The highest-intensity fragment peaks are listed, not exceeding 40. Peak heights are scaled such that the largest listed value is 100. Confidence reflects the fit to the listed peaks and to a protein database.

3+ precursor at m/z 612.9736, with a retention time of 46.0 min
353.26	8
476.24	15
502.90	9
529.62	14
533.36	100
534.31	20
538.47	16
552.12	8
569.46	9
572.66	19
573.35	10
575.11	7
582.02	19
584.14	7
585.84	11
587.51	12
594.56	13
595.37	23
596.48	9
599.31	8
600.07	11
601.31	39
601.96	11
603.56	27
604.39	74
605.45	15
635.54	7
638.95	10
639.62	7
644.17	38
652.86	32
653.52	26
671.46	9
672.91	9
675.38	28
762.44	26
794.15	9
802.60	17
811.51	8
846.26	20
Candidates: {"IDKNSIFADASAAGNQSK": "99%"}
Mods: none
Elemental formula: C77H125N23O29
Monoisotopic mass: 1835.9014 Da
Precursor error: -1.3 ppm
Intensity explained: 58%
Bonds covered: 9 of 17
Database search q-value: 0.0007
Source protein: Sec translocon accessory complex subunit YajC (yajC, A0A0P0FGI8)
Location: 88-105
Taxon: Bacteroides thetaiotaomicron
Precursor neutral mass: 1835.899 Da
Peak identities: y4 (476.24); b9(2+) (502.90); y5 (533.36); y5 isotope (534.31); b10(2+) (538.47); b11(2+) (582.02); y12(2+) (584.14); y6 (604.39); y6 isotope (605.45); b13-H2O(2+) (644.17); b13(2+) (652.86); b6 (671.46); y7 (675.38); y8 (762.44); b16(2+) (802.60); b17(2+) (846.26)

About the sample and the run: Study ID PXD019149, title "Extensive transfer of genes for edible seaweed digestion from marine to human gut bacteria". Organism(s): Bacteroides thetaiotaomicron. Sample conditions: strain: 3731. Proteins were digested with trypsin. Fragmentation: CID; instrument: LTQ Orbitrap Classic. Fragments were measured at unit resolution, so match them within 0.5 m/z.